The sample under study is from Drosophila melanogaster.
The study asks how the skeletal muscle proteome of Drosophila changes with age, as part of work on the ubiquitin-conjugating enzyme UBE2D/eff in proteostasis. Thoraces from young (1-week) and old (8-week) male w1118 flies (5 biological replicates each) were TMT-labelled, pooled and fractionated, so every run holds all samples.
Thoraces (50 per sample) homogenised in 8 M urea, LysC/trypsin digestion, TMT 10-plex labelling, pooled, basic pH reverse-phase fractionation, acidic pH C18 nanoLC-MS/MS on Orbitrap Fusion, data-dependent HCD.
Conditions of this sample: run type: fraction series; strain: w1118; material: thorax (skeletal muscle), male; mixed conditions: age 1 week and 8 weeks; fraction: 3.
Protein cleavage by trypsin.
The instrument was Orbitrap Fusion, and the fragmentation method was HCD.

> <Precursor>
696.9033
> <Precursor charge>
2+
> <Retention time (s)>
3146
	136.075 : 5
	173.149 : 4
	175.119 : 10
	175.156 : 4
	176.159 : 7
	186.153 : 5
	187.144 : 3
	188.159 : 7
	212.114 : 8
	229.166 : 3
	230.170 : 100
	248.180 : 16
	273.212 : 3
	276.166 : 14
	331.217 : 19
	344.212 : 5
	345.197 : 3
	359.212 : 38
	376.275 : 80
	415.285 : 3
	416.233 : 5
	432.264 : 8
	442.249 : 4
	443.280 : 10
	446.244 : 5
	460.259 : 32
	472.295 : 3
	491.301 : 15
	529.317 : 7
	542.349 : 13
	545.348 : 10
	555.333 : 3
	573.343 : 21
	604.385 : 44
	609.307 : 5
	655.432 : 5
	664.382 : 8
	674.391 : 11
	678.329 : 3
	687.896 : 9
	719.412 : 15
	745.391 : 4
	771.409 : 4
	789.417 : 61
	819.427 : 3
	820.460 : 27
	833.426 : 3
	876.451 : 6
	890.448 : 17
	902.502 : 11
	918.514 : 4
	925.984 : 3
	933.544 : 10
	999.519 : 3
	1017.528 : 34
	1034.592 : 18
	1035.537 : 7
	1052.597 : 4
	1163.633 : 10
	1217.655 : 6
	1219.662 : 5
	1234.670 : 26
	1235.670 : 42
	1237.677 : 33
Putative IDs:
#1 [+229.1629]-ETITDLDK[+229.1629]	near certain
Precursor mass error: +0.5 ppm
Backbone bonds with an ion: 7 of 7
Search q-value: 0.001
Species: Drosophila melanogaster
Neutral mass: 1391.792 Da
Residues the ladder does not order: none
Interpreted peaks: [(230.170, "cleaved tag"), (331.217, "a1"), (359.212, "b1"), (376.275, "y1"), (432.264, "a2"), (442.249, "b2-H2O"), (460.259, "b2"), (491.301, "y2"), (545.348, "a3"), (555.333, "b3-H2O"), (573.343, "b3"), (604.385, "y3"), (674.391, "b4"), (687.896, "prec-H2O^2"), (719.412, "y4"), (771.409, "b5-H2O"), (789.417, "b5"), (820.460, "y5"), (902.502, "b6"), (933.544, "y6"), (999.519, "b7-H2O"), (1017.528, "b7"), (1034.592, "y7")]